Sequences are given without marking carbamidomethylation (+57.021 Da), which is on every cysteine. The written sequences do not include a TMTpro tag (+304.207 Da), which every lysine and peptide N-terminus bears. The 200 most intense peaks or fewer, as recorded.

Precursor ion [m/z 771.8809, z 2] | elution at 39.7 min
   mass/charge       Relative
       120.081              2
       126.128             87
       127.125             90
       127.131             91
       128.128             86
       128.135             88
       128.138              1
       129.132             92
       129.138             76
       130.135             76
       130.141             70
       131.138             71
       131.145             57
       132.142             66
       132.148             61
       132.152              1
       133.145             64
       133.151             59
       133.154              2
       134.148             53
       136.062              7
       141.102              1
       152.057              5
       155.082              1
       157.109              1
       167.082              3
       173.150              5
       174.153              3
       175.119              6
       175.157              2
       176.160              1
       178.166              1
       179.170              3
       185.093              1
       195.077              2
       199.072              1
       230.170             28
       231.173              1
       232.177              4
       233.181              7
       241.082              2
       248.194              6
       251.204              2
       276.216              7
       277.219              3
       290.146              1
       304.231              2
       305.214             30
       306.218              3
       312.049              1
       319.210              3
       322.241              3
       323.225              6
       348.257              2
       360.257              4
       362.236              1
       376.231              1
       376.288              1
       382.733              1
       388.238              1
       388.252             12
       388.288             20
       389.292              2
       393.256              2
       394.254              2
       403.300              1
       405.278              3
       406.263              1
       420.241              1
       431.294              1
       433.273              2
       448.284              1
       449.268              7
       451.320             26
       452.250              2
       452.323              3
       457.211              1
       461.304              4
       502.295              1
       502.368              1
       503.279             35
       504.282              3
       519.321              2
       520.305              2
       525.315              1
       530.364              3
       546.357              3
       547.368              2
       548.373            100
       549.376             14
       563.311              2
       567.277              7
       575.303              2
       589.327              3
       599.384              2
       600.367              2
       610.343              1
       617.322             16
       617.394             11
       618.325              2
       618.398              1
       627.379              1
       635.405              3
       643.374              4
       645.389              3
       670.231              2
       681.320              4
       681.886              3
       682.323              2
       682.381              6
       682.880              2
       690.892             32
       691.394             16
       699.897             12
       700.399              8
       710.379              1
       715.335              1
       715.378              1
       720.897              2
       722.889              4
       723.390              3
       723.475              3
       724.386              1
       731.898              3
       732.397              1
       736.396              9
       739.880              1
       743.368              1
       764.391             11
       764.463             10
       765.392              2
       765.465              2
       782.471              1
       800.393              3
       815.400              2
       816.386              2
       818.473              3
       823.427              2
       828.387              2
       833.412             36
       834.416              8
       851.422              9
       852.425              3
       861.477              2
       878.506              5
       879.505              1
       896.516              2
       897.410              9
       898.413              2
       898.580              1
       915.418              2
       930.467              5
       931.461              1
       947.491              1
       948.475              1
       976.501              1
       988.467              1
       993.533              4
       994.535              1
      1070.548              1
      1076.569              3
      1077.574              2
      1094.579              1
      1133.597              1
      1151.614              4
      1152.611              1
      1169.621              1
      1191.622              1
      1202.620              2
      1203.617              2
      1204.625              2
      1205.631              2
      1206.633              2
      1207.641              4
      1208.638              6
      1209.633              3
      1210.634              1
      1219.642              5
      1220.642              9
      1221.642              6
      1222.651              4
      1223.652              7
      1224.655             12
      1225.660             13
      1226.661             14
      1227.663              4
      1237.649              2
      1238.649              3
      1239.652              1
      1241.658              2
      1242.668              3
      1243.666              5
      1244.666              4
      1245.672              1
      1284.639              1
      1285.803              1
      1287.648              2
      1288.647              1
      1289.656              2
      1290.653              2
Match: M[Oxidation]DNFS[Phospho]PK, 99%
Modifications: oxidation on M1 and phosphorylation on S5; Chemical formula: C52[13C]14H106N11[15N]4O22PS; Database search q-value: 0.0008; Protein's organism: Mus musculus; Neutral mass: 1541.747 Da
Peaks accounted for: 120.081 [imm. F], 126.128 [reporter ion], 127.125 [reporter ion], 127.131 [reporter ion], 128.128 [reporter ion], 128.135 [reporter ion], 128.138 [reporter ion], 129.132 [reporter ion], 129.138 [reporter ion], 130.135 [reporter ion], 130.141 [reporter ion], 131.138 [reporter ion], 131.145 [reporter ion], 132.142 [reporter ion], 132.148 [reporter ion], 132.152 [reporter ion], 133.145 [reporter ion], 133.151 [reporter ion], 133.154 [reporter ion], 134.148 [reporter ion], 305.214 [tag ion], 306.218 [tag ion isotope], 382.733 [y4-98^2], 451.320 [y1], 452.250 [b1], 452.323 [y1 isotope], 503.279 [b2-64], 504.282 [b2-64 isotope], 530.364 [y2-18], 548.373 [y2], 549.376 [y2 isotope], 567.277 [b2], 617.322 [b3-64], 617.394 [y3-98], 618.325 [b3-64 isotope], 618.398 [y3-98 isotope], 681.320 [b3], 682.323 [b3 isotope], 715.378 [y3], 722.889 [prec-98^2], 723.390 [prec-98^2 isotope], 739.880 [prec-64^2], 764.391 [b4-64], 764.463 [y4-98], 765.392 [b4-64 isotope], 765.465 [y4-98 isotope], 800.393 [a4], 828.387 [b4], 878.506 [y5-98], 879.505 [y5-98 isotope], 897.410 [b5-98], 898.413 [b5-98 isotope], 993.533 [y6-98], 994.535 [y6-98 isotope]

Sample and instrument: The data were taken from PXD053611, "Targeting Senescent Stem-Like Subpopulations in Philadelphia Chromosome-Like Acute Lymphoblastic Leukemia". The biological source of the sample is Mus musculus. Conditions of this sample: run type: fraction series; material: leukemia cells from xenograft; health: CRLF2-rearranged Ph-like B-cell acute lymphoblastic leukemia; treatment: ruxolitinib in vivo; extract: TiO2 phosphopeptide enrichment; mixed channels: ruxolitinib 0, 3, 7, 28, 56 days in two xenograft models; fraction: 12. Protein cleavage by trypsin. Recorded with HCD fragmentation (instrument: Q Exactive HF).